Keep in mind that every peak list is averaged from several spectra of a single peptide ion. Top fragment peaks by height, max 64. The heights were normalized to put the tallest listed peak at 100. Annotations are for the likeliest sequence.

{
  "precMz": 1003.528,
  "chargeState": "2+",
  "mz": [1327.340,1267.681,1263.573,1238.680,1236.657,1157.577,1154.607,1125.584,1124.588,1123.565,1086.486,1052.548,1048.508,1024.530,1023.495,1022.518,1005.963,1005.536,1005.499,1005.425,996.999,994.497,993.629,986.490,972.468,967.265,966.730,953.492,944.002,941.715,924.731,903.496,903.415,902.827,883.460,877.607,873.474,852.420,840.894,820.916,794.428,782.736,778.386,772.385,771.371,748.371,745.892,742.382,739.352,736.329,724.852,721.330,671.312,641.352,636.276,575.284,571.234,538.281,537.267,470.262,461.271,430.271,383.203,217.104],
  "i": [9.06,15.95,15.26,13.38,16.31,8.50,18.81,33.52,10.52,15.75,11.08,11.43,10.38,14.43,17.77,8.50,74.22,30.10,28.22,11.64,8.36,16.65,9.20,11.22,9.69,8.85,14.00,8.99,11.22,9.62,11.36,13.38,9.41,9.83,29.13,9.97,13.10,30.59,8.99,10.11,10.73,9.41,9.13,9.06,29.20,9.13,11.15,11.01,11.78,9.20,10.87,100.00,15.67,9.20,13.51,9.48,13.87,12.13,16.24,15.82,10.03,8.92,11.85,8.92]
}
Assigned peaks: 537.267 y(5); 721.330 y(6)-H2O; 739.352 y(6); 852.420 y(7); 883.460 b(7); 994.497 parent-H2O²⁺; 1005.499 y(9)-NH3; 1022.518 y(9); 1123.565 y(10); 1154.607 b(10); 1236.657 y(11); 1267.681 b(11)
Proposed peptides:
- LLNDQWLTAVLW(ox)SGFAR (90%)
Protein match: ATP synthase epsilon chain, chloroplastic (atpE, P00835)
Position in protein: 53-69

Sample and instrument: Taxonomy: Zea mays. Fragmentation was done with CID.